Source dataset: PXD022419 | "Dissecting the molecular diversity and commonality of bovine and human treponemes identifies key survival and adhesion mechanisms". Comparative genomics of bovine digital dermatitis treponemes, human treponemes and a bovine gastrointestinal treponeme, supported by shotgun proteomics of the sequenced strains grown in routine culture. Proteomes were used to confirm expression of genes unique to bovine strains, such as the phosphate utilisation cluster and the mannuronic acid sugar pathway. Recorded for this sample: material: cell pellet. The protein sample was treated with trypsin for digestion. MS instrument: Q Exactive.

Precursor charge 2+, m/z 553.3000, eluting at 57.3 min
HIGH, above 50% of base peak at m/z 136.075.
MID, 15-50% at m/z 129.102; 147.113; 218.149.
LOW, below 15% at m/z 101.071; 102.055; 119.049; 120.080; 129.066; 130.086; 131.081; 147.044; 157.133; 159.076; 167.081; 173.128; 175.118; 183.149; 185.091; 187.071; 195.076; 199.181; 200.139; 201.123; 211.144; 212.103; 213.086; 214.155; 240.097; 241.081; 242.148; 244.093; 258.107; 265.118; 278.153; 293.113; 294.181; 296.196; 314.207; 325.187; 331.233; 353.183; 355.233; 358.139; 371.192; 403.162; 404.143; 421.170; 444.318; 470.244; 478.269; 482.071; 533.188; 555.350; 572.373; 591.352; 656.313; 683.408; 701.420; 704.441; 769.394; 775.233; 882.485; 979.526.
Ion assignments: imm Q (101.071) | y1-18 (129.102) | y1-17 (130.086) | a2 (131.081) | y1 (147.113) | b2 (159.076) | y2 (278.153) | y4 (478.269) | y5 (591.352) | y6 (704.441)
Top hit: TGDQILSLMK
Chance of being right: 90%
Modified residues: none
Source protein: ABC transporter domain-containing protein (HMPREF9195_02079, A0AA87NKK6)
Residues: 199-208
Order not shown by the fragments: T1-G2, D3-Q4, S7-L8